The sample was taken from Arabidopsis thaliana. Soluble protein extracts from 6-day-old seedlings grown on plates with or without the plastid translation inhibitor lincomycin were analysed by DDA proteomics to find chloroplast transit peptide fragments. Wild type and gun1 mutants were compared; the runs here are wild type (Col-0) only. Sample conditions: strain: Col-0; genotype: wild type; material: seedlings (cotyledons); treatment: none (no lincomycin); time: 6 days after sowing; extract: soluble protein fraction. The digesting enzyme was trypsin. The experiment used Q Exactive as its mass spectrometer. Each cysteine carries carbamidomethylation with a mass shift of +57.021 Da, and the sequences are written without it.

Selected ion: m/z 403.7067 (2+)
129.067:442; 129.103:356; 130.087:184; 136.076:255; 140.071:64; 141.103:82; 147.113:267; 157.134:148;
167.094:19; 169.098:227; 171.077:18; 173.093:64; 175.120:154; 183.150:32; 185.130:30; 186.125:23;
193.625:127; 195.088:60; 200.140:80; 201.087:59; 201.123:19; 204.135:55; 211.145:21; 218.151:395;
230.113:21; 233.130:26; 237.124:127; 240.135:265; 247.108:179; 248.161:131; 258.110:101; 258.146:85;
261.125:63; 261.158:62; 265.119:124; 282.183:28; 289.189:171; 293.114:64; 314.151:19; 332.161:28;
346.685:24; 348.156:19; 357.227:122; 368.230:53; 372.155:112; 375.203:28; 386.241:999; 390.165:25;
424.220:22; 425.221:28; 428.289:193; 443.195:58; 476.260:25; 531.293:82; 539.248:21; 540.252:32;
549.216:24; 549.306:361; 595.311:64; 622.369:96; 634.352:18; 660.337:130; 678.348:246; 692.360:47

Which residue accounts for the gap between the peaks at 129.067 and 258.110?
For a gap of 129.043, the match is glutamate (E), with residue mass 129.043.

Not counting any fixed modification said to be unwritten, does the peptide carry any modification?
Negative.

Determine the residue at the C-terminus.
K, that is, lysine.

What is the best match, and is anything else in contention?
GAEYPAAK
Match probability: 99%
Close rivals: -

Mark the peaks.
b2 = 129.067 | y1-H2O = 129.103 | y1-NH3 = 130.087 | Imm-Y = 136.076 | internal PA-CO = 141.103 | y1 = 147.113 | internal PA = 169.098 | internal AE-CO = 173.093 | y4²⁺ = 193.625 | y2-H2O = 200.140 | internal AE = 201.087 | y2-NH3 = 201.123 | y2 = 218.151 | a3 = 230.113 | internal YP-CO = 233.130 | internal PAA = 240.135 | b3 = 258.110 | internal YP = 261.125 | internal EY-CO = 265.119 | y3 = 289.189 | internal EY = 293.114 | internal YPA = 332.161 | y4-H2O = 368.230 | internal EYP-H2O = 372.155 | y4 = 386.241 | internal EYP = 390.165 | y5 = 549.306 | y6-H2O = 660.337 | y6 = 678.348

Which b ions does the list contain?
b2 and b3.